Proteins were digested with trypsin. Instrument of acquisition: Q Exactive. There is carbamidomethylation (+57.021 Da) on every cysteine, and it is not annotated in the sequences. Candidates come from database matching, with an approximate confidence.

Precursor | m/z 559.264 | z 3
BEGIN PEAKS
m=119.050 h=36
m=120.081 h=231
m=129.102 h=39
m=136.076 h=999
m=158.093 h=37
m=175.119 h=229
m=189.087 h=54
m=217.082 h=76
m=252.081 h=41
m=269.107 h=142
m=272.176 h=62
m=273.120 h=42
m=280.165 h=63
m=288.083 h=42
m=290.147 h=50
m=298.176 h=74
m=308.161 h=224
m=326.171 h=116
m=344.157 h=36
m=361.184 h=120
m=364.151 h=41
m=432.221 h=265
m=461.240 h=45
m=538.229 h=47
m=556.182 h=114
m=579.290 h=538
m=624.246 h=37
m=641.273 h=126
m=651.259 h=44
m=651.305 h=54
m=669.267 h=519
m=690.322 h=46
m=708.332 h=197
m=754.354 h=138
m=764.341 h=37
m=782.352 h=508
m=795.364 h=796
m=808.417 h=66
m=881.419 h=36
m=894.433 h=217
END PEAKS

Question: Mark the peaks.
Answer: 175.119: y1 +R, 290.147: y2 +D, 361.184: y3 +A, 432.221: y4 +A, 579.290: y5 +F, 708.332: y6 +E, 795.364: y7 +S, 894.433: y8 +V, 269.107: b2 +MH, 556.182: b5 +N(deam)GD, 669.267: b6 +L, 782.352: b7 +L, 881.419: b8 +V, 158.093: y1-NH3, 273.120: y2-NH3, 344.157: y3-NH3, 690.322: y6-H2O, 651.259: b6-H2O, 764.341: b7-H2O, 641.273: a6, 754.354: a7, 189.087: internal SE-CO, 217.082: internal SE, 288.083: internal N(deam)GD, 364.151: internal SEF, 120.081: immonium F

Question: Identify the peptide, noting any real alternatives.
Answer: MHN(deam)GDLLVSEFAADR, high

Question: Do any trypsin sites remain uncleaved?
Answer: No missed sites.

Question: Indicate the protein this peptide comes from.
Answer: Tetratricopeptide repeat protein (FUT82_11740, A0A0B7H223, Treponema phagedenis), residues 204 to 218.

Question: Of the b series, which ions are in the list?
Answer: b2, b5, b6, b7 and b8.

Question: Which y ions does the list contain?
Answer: y1, y2, y3, y4, y5, y6, y7 and y8.